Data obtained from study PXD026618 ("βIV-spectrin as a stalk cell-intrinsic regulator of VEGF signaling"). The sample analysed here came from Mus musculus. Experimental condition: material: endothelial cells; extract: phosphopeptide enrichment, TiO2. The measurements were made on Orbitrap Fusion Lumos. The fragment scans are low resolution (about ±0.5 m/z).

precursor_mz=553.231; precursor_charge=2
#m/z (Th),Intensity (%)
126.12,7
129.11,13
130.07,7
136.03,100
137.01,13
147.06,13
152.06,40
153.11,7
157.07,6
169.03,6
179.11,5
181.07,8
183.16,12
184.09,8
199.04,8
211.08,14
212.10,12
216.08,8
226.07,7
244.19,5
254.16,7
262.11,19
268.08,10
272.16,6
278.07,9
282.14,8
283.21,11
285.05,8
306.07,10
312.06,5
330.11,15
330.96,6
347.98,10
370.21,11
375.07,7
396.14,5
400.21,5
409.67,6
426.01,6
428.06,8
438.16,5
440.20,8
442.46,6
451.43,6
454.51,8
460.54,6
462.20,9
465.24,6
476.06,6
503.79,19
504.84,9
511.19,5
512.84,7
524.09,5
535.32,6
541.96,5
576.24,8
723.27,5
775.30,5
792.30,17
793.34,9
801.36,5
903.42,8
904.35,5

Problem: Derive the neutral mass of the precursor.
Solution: 1104.447 Da, where the mass equals 2 times (m/z − 1.00728).

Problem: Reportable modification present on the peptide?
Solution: Yes, modified as follows: phosphorylation on S3.

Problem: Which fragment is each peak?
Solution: y1 +K at 147.06, y2 +D at 262.11, y3 +I at 375.07, y4 +S at 462.20, y5 +N at 576.24, y6 +F at 723.27, b2 +SQ at 216.08, y1-H2O at 129.11, y7-H3PO4 at 792.30, b2-NH3 at 199.04, b3-H3PO4 at 285.05, y7-H3PO4 isotope at 793.34

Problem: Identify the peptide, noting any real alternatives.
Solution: SQS(ph)FNSIDK
Confidence in the match: very strong, 98%